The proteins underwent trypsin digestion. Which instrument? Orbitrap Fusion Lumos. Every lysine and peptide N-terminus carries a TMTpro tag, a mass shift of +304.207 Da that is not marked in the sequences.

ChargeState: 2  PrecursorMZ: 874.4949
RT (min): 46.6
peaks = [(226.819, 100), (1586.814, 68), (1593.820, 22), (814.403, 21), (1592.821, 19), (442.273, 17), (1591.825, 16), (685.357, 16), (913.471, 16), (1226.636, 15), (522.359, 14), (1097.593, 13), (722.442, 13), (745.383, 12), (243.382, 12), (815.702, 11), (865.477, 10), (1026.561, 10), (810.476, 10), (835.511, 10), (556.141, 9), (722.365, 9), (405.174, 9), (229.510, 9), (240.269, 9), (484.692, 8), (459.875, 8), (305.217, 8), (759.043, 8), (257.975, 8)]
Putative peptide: HQDEVLAEAK, 99%
Mods: only the fixed ones; Theoretical neutral mass: 1746.9761 Da; Precursor error: -0.5 ppm; Backbone bonds with an ion: 7 of 9; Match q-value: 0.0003
Interpreted peaks:
522.36	y(2)+
722.44	y(4)+
835.51	y(5)+
442.27	b(1)+
685.36	b(3)+
814.40	b(4)+
913.47	b(5)+
1026.56	b(6)+
1097.59	b(7)+
1226.64	b(8)+
305.22	whole tag